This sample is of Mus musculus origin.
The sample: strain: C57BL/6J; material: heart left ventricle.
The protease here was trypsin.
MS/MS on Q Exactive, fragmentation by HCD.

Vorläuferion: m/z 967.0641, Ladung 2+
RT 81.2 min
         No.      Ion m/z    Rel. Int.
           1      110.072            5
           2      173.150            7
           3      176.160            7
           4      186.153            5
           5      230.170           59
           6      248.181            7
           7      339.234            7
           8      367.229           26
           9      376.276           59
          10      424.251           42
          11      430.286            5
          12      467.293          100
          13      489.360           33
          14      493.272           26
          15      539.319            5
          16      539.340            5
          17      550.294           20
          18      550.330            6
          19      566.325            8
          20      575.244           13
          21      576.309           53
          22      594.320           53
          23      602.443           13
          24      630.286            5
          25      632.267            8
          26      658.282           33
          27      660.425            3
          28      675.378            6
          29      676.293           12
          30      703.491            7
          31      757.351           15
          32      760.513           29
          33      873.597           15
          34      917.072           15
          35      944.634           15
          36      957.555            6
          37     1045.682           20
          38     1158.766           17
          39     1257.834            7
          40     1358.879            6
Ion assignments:
mz,ion
376.276,y1 +K[TMT6plex]
489.360,y2 +L
602.443,y3 +I
703.491,y4 +T
760.513,y5 +G
873.597,y6 +L
944.634,y7 +A
1045.682,y8 +T
1158.766,y9 +L
1257.834,y10 +V
1358.879,y11 +T
367.229,b1 +[TMT6plex]-H
424.251,b2 +G
575.244,b3 +C[Trioxidation]
676.293,b4 +T
658.282,b4-18
757.351,b5-18
339.234,a1
110.072,immonium H
230.170,whole tag
Candidate: [TMT6plex]-HGC[Trioxidation]TVLTALGTILK[TMT6plex] (0.90)
Mods: a TMT 6/10/11-plex tag on the N-terminus, trioxidation on C3 and a TMT 6/10/11-plex tag on K14 | Elemental formula: C79[13C]8H151N19[15N]2O25S | Calculated monoisotopic mass: 1932.1120 Da | Error: +0.9 ppm | Protein: Myoglobin (Mb, P04247) | Location: 65-78 | Stretches of unproven order: none